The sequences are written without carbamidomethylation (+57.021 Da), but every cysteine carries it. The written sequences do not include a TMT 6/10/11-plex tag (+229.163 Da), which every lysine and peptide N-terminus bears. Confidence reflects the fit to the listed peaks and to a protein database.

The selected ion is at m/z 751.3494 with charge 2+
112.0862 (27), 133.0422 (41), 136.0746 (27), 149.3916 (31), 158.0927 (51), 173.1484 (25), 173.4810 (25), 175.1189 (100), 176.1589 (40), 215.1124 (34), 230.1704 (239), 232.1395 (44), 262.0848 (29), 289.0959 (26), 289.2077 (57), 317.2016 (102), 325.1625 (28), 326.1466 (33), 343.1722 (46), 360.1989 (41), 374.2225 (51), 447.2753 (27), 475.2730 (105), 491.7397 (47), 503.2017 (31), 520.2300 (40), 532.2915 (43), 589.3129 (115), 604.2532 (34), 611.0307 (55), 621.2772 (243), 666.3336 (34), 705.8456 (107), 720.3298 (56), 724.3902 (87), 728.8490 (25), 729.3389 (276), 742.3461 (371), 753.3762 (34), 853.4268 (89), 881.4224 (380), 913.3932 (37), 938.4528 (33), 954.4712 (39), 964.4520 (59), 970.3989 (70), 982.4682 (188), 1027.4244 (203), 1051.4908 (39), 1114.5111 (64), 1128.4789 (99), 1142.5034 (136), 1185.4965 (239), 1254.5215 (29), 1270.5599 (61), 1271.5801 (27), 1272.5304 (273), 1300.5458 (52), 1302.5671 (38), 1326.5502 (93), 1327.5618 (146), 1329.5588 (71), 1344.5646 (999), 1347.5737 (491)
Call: SGTGGYETCQGR
Match probability: 0.99
Theoretical neutral mass: 1500.6830 Da | Precursor mass error: +0.8 ppm | Share of listed intensity explained: 54% | Bond coverage: 10 of 11 | Neutral mass: 1500.684 Da
Interpreted peaks:
112.0862 imm(R-17)
133.0422 imm(C(cam))
136.0746 imm(Y)
158.0927 y1-17
175.1189 y1
215.1124 y2-17
230.1704 cleaved tag
232.1395 y2
262.0848 internal TC
289.0959 internal CQ
289.2077 a1
317.2016 b1
343.1722 y3-17
360.1989 y3
374.2225 b2
447.2753 a3
475.2730 b3
503.2017 y4-17
520.2300 y4
532.2915 b4
589.3129 b5
604.2532 y5-17
621.2772 y5
742.3461 p-18^2+
853.4268 a7
881.4224 b7
913.3932 y7
954.4712 a8
964.4520 b8-18
970.3989 y8
982.4682 b8
1027.4244 y9
1128.4789 y10
1142.5034 b9
1185.4965 y11
1270.5599 b10
1327.5618 b11

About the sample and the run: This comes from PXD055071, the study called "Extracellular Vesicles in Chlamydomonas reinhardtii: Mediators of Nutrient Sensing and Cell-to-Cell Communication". Source species: Chlamydomonas reinhardtii. Conditions of this sample: material: extracellular vesicles from culture medium. Enzyme used for proteolysis: trypsin. Which instrument and fragmentation? Orbitrap Fusion and HCD.